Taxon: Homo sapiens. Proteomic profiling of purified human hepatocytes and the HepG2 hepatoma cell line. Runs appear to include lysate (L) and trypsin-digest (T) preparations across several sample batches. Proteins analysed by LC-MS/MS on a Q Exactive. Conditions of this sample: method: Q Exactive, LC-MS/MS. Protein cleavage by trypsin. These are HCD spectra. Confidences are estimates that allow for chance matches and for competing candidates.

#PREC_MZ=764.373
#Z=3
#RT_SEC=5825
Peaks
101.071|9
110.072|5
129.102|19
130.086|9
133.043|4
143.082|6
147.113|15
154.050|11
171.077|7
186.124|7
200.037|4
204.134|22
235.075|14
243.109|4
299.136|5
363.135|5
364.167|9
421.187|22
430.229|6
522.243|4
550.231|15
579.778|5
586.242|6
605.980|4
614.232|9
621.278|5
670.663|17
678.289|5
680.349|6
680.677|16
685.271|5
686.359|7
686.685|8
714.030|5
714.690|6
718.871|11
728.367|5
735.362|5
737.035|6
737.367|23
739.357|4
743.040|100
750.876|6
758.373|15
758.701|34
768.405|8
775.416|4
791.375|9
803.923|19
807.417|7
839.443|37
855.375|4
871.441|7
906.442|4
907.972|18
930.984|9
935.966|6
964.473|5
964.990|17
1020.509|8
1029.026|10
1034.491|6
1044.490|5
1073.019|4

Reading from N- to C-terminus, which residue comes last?
Lysine [K].

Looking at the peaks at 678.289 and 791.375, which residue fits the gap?
With a residue mass of 113.084, leucine or isoleucine (L/I) matches the gap of 113.086.

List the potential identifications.
SM[Oxidation]QNHAAVFRVGSVLQEGC[Carbamidomethyl]GK
Certainty: high

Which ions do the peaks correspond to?
imm. Q: 101.071
imm. H: 110.072
y(1)-H2O: 129.102
y(1)-NH3: 130.086
imm. C(cam): 133.043
internal-AA: 143.082
y(1): 147.113
b(2)-CH4SO: 171.077
y(2)-H2O: 186.124
y(2): 204.134
b(2): 235.075
internal-QN: 243.109
b(3)-CH4SO: 299.136
b(3): 363.135
y(3): 364.167
y(4): 421.187
y(5): 550.231
b(10)++: 579.778
a(5): 586.242
b(5): 614.232
b(6)-CH4SO: 621.278
y(6): 678.289
b(6): 685.271
y(13)++: 718.871
y(20)+++: 735.362
precursor-CH4SO+++: 743.040
b(14)++: 750.876
precursor-H2O+++: 758.373
precursor-NH3+++: 758.701
y(14)++: 768.405
y(7): 791.375
y(15)++: 803.923
b(15)++: 807.417
y(16)++: 839.443
b(8): 855.375
b(16)++: 871.441
y(17)++: 907.972
b(17)++: 935.966
b(18)++: 964.473
y(18)++: 964.990
y(19)-NH3++: 1020.509
y(19)++: 1029.026
y(10): 1034.491
b(19)++: 1044.490
b(20)++: 1073.019